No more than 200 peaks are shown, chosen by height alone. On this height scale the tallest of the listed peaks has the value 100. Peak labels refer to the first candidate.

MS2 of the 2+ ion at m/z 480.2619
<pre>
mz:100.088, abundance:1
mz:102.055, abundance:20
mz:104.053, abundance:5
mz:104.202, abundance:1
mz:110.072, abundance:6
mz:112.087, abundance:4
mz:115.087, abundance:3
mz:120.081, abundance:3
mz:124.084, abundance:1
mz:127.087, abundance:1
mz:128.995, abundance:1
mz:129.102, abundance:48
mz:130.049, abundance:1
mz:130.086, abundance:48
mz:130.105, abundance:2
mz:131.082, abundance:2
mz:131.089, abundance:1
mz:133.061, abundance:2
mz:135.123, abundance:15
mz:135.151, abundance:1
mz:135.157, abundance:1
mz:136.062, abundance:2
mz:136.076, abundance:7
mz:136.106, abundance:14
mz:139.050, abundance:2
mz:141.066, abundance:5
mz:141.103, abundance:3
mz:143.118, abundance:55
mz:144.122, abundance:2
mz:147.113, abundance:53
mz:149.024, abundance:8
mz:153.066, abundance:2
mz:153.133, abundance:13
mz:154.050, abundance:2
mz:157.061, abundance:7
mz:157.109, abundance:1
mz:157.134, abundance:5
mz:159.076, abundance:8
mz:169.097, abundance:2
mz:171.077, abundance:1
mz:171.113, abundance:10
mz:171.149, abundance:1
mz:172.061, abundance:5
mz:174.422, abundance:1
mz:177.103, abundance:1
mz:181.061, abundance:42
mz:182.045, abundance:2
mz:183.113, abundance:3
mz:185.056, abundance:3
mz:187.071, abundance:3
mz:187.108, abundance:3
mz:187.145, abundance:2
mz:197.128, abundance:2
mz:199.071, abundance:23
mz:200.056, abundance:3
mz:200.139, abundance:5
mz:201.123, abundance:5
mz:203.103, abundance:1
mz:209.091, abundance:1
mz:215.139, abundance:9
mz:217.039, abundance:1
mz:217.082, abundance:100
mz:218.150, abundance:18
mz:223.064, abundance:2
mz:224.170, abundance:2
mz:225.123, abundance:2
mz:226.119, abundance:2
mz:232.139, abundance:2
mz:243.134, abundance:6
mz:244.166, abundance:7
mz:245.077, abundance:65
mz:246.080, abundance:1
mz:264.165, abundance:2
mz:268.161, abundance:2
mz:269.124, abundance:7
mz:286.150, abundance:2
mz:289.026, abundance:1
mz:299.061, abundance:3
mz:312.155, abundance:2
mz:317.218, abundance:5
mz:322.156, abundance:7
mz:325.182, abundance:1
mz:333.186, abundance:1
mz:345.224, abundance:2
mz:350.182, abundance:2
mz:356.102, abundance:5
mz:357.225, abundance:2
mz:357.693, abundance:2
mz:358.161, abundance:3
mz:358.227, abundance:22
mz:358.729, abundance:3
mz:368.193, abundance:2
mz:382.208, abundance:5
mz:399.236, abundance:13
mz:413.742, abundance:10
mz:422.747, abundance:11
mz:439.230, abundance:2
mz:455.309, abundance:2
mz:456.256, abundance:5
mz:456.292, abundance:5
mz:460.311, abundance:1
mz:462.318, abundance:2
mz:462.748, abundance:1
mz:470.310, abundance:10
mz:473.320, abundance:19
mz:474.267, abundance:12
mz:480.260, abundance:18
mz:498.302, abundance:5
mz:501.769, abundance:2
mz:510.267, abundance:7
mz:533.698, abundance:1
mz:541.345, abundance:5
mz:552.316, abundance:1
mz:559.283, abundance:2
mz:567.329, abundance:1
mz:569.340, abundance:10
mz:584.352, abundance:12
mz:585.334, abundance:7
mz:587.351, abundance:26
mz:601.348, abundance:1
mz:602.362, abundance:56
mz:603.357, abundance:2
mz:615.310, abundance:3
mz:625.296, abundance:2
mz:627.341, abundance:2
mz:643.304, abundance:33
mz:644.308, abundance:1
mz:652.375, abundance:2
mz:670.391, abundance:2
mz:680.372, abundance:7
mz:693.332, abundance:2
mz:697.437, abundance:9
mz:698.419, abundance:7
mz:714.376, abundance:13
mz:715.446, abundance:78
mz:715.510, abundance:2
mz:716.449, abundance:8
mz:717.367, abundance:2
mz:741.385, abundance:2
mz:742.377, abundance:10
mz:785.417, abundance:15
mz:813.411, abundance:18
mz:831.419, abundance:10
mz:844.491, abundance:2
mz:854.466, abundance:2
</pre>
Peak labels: a2 (217.08) | y6 (715.45) | b2 (245.08) | y5 (602.36) | internal VA-CO (143.12) | y1 (147.11) | y1-H2O (129.10) | y1-NH3 (130.09) | b5 (643.30) | y6^2+ (358.23) | E immonium (102.06) | y4 (473.32) | parent^2+ (480.26) | b7 (813.41) | y2 (218.15) | a7 (785.42) | internal LER (399.24) | a6 (714.38) | y5-H2O (584.35) | y7^2+ (422.75) | internal VA (171.11) | y7-H2O^2+ (413.74) | b6 (742.38) | internal EL-CO (215.14) | y6-H2O (697.44) | y6 13C (716.45) | b5^2+ (322.16) | y6-NH3 (698.42) | y5-NH3 (585.33) | internal EL (243.13) | y2-H2O (200.14) | y3 (317.22) | y4-NH3 (456.29) | y2-NH3 (201.12) | internal LERV (498.30) | internal ERVA (456.26) | R-NH3 immonium (112.09) | a5 (615.31) | b3 (358.16) | y6^2+ 13C (358.73) | y7 (844.49) | internal ER (286.15) | internal VA-CO 13C (144.12) | internal EL-H2O (225.12) | b5-H2O (625.30) | y1-H2O 13C (130.11) | y4-H2O (455.31) | b5 13C (644.31) | y1-NH3 13C (131.09) | b2 13C (246.08)
Leading candidate: DELERVAK
How sure: 0.99
Monoisotopic mass: 958.5084 Da
Precursor error: +0.9 ppm
Share of listed intensity explained: 68%
Bonds covered: 7 of 7
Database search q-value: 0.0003
Protein's organism: Mus musculus
Measured neutral mass: 958.509 Da

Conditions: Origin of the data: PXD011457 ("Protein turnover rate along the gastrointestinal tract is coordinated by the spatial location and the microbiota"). The sample was taken from Mus musculus. Digestion enzyme: trypsin. The technique used to fragment the peptides was HCD.